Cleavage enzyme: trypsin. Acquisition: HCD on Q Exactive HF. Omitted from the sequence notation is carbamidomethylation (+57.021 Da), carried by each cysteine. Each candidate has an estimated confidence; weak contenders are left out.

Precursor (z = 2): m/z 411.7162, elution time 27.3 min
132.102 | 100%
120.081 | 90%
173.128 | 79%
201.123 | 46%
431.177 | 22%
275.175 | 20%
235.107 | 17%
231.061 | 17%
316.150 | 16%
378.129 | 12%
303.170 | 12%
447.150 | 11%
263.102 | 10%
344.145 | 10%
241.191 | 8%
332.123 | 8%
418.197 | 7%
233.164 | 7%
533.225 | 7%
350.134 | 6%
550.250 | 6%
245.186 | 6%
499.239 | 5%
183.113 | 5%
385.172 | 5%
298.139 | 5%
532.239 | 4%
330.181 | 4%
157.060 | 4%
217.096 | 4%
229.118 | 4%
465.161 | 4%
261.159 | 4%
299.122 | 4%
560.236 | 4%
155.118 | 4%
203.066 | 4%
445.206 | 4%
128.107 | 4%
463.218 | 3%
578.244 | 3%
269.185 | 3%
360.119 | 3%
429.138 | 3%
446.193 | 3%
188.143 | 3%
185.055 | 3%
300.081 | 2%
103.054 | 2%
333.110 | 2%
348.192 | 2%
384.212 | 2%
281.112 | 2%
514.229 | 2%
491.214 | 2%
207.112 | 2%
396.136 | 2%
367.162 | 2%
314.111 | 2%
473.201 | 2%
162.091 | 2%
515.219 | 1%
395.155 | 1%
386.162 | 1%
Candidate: SLDDFLL (95%)
Modifications: none
Molecular formula: C38H59N7O13
Calculated monoisotopic mass: 821.4171 Da
Error: +0.9 ppm
Intensity explained: 73%
Backbone bonds with an ion: 5 of 6
Order not shown by the fragments: S1-L2
Peaks accounted for: 120.08 is F immonium, 132.10 is y1, 173.13 is a2, 183.11 is b2-H2O, 201.12 is b2, 203.07 is internal DD-CO, 229.12 is internal LD, 231.06 is internal DD, 233.16 is internal FL-CO, 235.11 is internal DF-CO, 245.19 is y2, 261.16 is internal FL, 263.10 is internal DF, 298.14 is b3-H2O, 316.15 is b3, 344.15 is internal LDD, 378.13 is internal DDF, 431.18 is b4, 491.21 is internal LDDF, 550.25 is a5, 560.24 is b5-H2O, 578.24 is b5